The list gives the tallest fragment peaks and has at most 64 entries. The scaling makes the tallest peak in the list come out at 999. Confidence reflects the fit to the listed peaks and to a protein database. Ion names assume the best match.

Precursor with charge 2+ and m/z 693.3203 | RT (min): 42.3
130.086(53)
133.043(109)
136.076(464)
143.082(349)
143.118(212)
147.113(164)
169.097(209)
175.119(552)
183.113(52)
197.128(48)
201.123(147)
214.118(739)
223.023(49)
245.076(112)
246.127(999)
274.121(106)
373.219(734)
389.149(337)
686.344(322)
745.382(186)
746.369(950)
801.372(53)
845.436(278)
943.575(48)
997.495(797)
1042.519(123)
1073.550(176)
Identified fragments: 133.043 a1 | 175.119 y1 | 197.128 PV internal | 246.127 a2 | 274.121 b2 | 373.219 y3 | 389.149 b3 | 686.344 y6 | 801.372 y7 | 997.495 y9
Best match: C(cam)LDPVDTPN(deam)PTR
Certainty: firm, 98%
Runners-up: none found
Modified residues: carbamidomethylation on C1 and deamidation on N9 | Calculated mass: 1384.6293 Da | Precursor mass error: -2.3 ppm | Share of listed intensity explained: 48% | Cleavages seen: 6 of 11 | Observed mass: 1384.626 Da | Residues the ladder does not order: C1-L2, P4-V5, T7-N9, P10-T11

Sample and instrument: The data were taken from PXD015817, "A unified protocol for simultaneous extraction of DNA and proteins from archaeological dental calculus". Organism(s): Homo sapiens. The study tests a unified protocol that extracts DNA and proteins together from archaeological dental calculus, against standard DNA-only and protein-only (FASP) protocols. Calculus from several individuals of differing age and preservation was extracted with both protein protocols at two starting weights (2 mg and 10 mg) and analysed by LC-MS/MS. Conditions of this sample: material: archaeological dental calculus. Peptides were produced with trypsin as the protease. Instrument used: Q Exactive.